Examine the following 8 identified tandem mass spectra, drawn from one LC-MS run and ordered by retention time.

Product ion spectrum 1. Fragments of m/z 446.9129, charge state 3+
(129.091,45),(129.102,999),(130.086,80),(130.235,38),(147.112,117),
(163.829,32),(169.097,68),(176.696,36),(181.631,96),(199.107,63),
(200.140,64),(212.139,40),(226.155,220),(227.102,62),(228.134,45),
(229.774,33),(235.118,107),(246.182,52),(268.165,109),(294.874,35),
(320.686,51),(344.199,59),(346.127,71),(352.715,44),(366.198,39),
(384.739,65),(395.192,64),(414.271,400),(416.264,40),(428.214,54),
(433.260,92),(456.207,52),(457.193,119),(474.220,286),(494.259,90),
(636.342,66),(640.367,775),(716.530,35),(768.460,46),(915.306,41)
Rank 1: KTEDPKPEPAVK (very high, 99%)
PTMs: none
Formula: C59H99N15O20
Error: -1.6 ppm
Labelled peaks:
129.10 y1-H2O+
640.37 y6+
414.27 y4+
474.22 b4+
226.16 PK internal
457.19 b4-NH3+
147.11 y1+
268.17 PAV internal
433.26 y8++
494.26 PEPAV internal
130.09 y1-NH3+
346.13 TED internal
169.10 PA internal
384.74 y7++
395.19 PEPA internal
199.11 PE-CO internal
227.10 PE internal
246.18 y2+
456.21 b4-H2O+
320.69 y6++
768.46 y7+
212.14 b2-H2O+

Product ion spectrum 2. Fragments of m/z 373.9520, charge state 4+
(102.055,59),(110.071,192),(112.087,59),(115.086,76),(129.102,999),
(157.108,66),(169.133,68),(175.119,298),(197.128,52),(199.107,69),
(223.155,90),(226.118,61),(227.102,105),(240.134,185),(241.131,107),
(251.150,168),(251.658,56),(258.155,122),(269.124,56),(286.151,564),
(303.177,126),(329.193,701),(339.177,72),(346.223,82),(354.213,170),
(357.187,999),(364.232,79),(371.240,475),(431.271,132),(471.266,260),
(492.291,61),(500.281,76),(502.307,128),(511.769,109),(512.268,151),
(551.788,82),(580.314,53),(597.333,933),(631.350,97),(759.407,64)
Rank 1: REAPQGEKPEPVR (very high, 99%)
PTMs: none
Formula: C63H105N21O21
Error: -0.3 ppm
Labelled peaks:
357.19 b3+
597.33 y5+
329.19 a3+
286.15 b2+
371.24 y3+
175.12 y1+
354.21 y3-NH3+
258.16 a2+
511.77 y9-NH3++
227.10 PE internal
500.28 y4+
339.18 b3-H2O+
199.11 PE-CO internal
169.13 PV-CO internal
157.11 y1-H2O+
226.12 PQ internal
102.06 immonium E
112.09 immonium R-NH3
269.12 b2-NH3+
197.13 PV internal
Probable co-eluting peptide: HLLQEAKQR/3 at m/z 374.88, with b2+ 251.15, y2+ 303.18, b3+ 364.23, y3+ 431.27, b4+ 492.29, y4+ 502.31, y5+ 631.35, y6+ 759.41

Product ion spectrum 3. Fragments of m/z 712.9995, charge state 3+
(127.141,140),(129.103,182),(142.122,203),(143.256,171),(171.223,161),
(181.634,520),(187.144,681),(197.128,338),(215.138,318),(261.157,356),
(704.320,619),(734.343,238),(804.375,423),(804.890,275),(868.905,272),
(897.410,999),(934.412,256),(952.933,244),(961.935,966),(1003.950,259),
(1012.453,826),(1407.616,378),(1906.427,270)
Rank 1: ITEGESITEDKEANSSNAGGK (high, 90%)
PTMs: none
Formula: C85H141N25O39
Error: -2.4 ppm
Labelled peaks:
897.41 y18++
961.94 y19++
1012.45 y20++
187.14 a2+
704.32 y14++
804.38 y16++
1407.62 y14+
261.16 y3+
197.13 b2-H2O+
215.14 b2+
868.91 y17++
1003.95 y20-NH3++
934.41 y10+
952.93 y19-H2O++
734.34 y8+
129.10 y1-H2O+

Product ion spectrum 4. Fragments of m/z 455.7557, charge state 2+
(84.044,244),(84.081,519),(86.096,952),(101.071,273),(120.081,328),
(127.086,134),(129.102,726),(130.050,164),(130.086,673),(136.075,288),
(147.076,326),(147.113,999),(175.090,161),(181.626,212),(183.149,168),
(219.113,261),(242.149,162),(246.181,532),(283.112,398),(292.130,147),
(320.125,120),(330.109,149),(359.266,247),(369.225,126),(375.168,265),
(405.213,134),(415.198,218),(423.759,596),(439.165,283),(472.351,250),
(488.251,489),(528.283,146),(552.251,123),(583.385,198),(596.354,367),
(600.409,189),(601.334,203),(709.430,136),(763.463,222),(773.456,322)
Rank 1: M(+15.99)YQIIVK (very high, 99%)
PTMs: oxidation on M1
Formula: C42H71N9O11S
Error: -2.8 ppm
Labelled peaks:
147.11 y1+
86.10 immonium L/I
129.10 y1-H2O+
130.09 y1-NH3+
423.76 parent-CH4SO++
246.18 y2+
84.08 immonium K-NH3
488.25 b4-CH4SO+
283.11 a2+
136.08 immonium Y
439.17 b3+
101.07 immonium Q
375.17 b3-CH4SO+
472.35 y4+
359.27 y3+
84.04 immonium Q-NH3
601.33 b5-CH4SO+
583.39 y5-NH3+
600.41 y5+
242.15 QI internal
292.13 YQ internal
405.21 YQI internal
552.25 b4+

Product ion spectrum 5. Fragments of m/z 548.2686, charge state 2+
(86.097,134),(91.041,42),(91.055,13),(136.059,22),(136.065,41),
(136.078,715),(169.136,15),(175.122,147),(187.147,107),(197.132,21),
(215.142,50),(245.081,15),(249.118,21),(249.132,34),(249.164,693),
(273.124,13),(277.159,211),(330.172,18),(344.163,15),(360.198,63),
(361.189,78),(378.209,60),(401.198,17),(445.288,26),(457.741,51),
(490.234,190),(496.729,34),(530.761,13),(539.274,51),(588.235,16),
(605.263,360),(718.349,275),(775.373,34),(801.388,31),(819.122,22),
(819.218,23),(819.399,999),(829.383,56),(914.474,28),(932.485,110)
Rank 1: YLTLDEADR (very high, 99%)
PTMs: none
Formula: C47H74N12O18
Error: -1.6 ppm
Protein: DEAD-box ATP-dependent RNA helicase 35 (RH35, Q9LU46)
Position in protein: 305-313
Labelled peaks:
819.40 y7+
136.08 immonium Y
249.16 a2+
605.26 y5+
718.35 y6+
277.16 b2+
490.23 y4+
175.12 y1+
86.10 immonium L/I
932.49 y8+
187.15 LT-CO internal
361.19 y3+
360.20 b3-H2O+
378.21 b3+
457.74 y8-H2O++
539.27 parent-H2O++
215.14 LT internal
801.39 y7-H2O+
914.47 y8-H2O+
197.13 LT-H2O internal
330.17 TLD internal
401.20 y7-H2O++
588.24 y5-NH3+
245.08 DE internal
344.16 y3-NH3+
273.12 y2-NH3+

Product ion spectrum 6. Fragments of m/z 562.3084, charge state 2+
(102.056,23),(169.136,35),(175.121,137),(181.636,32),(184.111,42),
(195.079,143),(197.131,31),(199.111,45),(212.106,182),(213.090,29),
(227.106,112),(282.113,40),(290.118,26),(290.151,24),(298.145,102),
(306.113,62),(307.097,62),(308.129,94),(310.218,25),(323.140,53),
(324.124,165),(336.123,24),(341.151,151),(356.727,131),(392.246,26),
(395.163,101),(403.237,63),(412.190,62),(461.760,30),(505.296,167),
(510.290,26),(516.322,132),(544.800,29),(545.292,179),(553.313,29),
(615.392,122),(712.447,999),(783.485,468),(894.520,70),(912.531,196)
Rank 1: NPEAPVLLDR (very high, 99%)
PTMs: none
Formula: C49H82N14O16
Error: -1.0 ppm
Labelled peaks:
712.45 y6+
783.49 y7+
912.53 y8+
212.11 b2+
505.30 y9++
324.12 b3-NH3+
341.15 b3+
195.08 b2-NH3+
175.12 y1+
516.32 y4+
356.73 y6++
615.39 y5+
227.11 PE internal
298.15 PEA internal
395.16 b4-NH3+
894.52 y8-H2O+
403.24 y3+
412.19 b4+
323.14 b3-H2O+
199.11 PE-CO internal
184.11 a2+
169.14 PV-CO internal
197.13 PV internal
553.31 parent-H2O++
392.25 y7++
310.22 PVL internal
290.15 y2+
102.06 immonium E

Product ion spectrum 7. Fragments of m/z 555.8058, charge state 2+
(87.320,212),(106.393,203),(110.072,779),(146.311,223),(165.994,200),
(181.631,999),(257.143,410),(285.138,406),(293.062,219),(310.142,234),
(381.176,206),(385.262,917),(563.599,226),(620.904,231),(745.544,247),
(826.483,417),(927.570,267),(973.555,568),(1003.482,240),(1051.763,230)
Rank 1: HFNVIDPLR (high, 90%)
PTMs: none
Formula: C51H79N15O13
Error: -1.0 ppm
Labelled peaks:
385.26 y3+
110.07 immonium H
973.56 y8+
826.48 y7+
257.14 a2+
285.14 b2+

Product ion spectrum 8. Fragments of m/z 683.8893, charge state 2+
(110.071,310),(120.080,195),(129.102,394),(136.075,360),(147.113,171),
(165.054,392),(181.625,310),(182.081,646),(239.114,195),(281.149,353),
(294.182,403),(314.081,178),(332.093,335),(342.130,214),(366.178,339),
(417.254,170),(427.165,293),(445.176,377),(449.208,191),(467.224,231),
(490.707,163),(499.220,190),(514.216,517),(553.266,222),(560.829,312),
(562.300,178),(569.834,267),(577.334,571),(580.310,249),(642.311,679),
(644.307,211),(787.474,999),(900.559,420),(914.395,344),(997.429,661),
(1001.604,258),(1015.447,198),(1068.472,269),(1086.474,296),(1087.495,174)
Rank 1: IDHTLPLPSVFK (very high, 99%)
PTMs: none
Formula: C65H103N15O17
Error: -1.2 ppm
Labelled peaks:
787.47 y7+
577.33 y5+
900.56 y8+
294.18 y2+
129.10 y1-H2O+
366.18 b3+
560.83 y10-H2O++
110.07 immonium H
569.83 y10++
1001.60 y9+
580.31 b5+
467.22 b4+
120.08 immonium F
562.30 b5-H2O+
147.11 y1+

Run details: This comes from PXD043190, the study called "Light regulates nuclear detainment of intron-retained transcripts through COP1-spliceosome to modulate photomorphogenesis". Material from Arabidopsis thaliana was analysed. Recorded for this sample: genotype: DCS2 overexpression (YFP tag); treatment: immunoprecipitation bait DCS2 (YFP tag). Digestion of the proteins employed trypsin. Acquired on Orbitrap Fusion with HCD.